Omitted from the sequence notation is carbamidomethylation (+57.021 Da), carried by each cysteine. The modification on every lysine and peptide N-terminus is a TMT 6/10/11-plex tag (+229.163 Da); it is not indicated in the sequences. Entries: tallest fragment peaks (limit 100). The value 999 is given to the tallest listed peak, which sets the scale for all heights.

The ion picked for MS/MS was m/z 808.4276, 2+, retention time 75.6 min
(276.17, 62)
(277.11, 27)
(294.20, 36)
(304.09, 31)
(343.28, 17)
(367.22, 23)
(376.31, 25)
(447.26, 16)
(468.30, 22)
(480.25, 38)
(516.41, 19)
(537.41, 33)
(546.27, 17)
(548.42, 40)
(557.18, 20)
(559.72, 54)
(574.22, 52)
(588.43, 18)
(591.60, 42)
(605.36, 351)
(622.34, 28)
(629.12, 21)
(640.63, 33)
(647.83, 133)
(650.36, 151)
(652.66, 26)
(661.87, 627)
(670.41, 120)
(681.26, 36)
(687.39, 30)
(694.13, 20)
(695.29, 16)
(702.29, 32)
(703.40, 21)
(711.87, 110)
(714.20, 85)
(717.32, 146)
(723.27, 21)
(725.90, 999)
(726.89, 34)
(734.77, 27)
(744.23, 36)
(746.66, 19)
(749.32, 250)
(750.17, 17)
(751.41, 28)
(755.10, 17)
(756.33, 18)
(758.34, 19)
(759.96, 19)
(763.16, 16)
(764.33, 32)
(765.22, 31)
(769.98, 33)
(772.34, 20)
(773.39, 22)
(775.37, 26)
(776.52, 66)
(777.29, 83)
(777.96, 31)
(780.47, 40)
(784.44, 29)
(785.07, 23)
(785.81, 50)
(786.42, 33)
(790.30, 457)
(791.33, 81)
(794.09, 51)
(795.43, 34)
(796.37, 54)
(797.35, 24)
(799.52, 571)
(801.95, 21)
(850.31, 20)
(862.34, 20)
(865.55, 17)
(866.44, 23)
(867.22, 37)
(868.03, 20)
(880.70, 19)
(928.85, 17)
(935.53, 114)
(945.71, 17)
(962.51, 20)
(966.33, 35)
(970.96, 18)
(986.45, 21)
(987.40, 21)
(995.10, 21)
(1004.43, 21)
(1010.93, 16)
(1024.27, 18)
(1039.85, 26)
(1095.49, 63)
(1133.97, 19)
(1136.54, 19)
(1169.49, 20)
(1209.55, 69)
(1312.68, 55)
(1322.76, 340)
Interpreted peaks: {"b11++": 725.90, "b10++": 661.87, "precursor-H2O++": 799.52, "b9++": 605.36, "b10": 1322.76, "b5": 749.32, "b4": 650.36, "b11-NH3++ or b11-H2O++": 717.32, "b7": 935.53, "b9": 1209.55, "b8": 1095.49, "y2-H2O": 276.17, "b2": 480.25, "y7": 867.22, "y2": 294.20, "y5": 681.26, "y8": 966.33, "b3": 537.41, "a4": 622.34, "b1": 367.22, "y7 isotope": 868.03, "b5 isotope": 750.17}
Possible sequences:
#1 HLGIVGECNIQF 0.99
Mods: only the fixed ones
Calculated monoisotopic mass: 1614.8391 Da
Precursor error: +1.0 ppm
Share of listed intensity explained: 58%
Bonds covered: 10 of 11
From protein: Carbamoyl-phosphate synthase [ammonia], mitochondrial (Cps1, Q8C196)
Residues: 690-701
Species: Mus musculus
Measured neutral mass: 1614.841 Da
Peptide ends: one end was not made by the enzyme

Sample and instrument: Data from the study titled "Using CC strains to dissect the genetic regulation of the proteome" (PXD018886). The sample material stems from Mus musculus. Sample details: material: liver; strain: Collaborative Cross inbred strains (mixed); mixed: 10 Collaborative Cross mice of both sexes plus pooled reference channel. The proteins had been digested by trypsin. Instrument: Orbitrap Fusion Lumos; fragmentation: CID. Low-resolution MS/MS; allow 0.5 m/z on fragment masses.